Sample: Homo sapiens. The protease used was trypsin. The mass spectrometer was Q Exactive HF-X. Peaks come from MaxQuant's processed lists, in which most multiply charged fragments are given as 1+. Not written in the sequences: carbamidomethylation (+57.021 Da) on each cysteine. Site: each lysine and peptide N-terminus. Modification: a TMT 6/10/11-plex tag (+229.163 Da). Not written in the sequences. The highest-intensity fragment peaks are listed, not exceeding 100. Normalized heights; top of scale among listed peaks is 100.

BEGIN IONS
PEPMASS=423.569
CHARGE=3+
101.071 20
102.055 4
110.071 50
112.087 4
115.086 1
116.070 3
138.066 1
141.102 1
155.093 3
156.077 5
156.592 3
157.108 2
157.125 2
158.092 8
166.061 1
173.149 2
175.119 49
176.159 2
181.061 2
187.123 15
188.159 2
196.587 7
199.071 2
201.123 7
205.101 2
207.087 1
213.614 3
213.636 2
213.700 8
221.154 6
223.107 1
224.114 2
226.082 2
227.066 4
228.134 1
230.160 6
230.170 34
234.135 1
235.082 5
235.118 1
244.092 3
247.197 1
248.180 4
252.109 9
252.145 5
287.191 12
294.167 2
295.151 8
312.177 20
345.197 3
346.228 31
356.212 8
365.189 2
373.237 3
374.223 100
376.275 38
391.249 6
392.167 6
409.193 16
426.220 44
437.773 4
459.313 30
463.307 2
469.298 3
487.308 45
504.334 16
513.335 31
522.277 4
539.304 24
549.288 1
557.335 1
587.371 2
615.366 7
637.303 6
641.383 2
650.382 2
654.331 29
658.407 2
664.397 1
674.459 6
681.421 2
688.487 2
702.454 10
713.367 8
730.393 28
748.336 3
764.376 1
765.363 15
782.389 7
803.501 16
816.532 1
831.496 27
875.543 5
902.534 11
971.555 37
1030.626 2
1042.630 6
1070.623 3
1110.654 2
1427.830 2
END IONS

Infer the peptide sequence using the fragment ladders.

The 3+ precursor at m/z 423.569 corresponds to a neutral mass of 1267.685 Da.

Stepping through the y ions from the C-terminus, beginning from water plus a proton (19.018):
y1 175.119: +156.101 = R
y2 312.177: +137.058 = H
y3 426.220: +114.043 = N
y4 539.304: +113.084 = L/I
y5 654.331: +115.027 = D
y6 782.389: +128.058 = Q
Gap between the last y ion and the whole peptide (MH+): 486.30 = possibly R + T, after taking off the terminal +229.16 (order not shown)

b ladder from the N-terminus, baseline proton = 1.007:
b1 287.191: +286.184 = G with the terminal +229.16
b2 374.223: +87.032 = S
b3 487.308: +113.085 = L/I
b4 615.366: +128.058 = Q
b5 730.393: +115.027 = D

The spectrum matches GSIQDINHR, whose calculated mass is 1267.684 Da. The steps do not tell L from I, so the letters chosen there are not shown by the ladders.

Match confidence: secure
Fragment matches: 175.119 y1, 312.177 y2, 156.592 y2 2+, 426.220 y3, 213.614 y3 2+, 539.304 y4, 654.331 y5, 782.389 y6, 287.191 b1, 374.223 b2, 487.308 b3, 615.366 b4, 730.393 b5, 157.108 y1-H2O, 158.092 y1-NH3, 294.167 y2-H2O, 295.151 y2-NH3, 409.193 y3-NH3, 205.101 y3-NH3 2+, 522.277 y4-NH3, 637.303 y5-NH3, 764.376 y6-H2O, 765.363 y6-NH3, 356.212 b2-H2O, 469.298 b3-H2O, 713.367 b5-NH3, 346.228 a2, 459.313 a3, 587.371 a4, 201.123 internal SI, 224.114 internal NH-CO, 228.134 internal IN, 244.092 internal QD, 252.109 internal NH, 101.071 imm(Q), 110.071 imm(H), 112.087 imm(R-NH3), 230.170 cleaved tag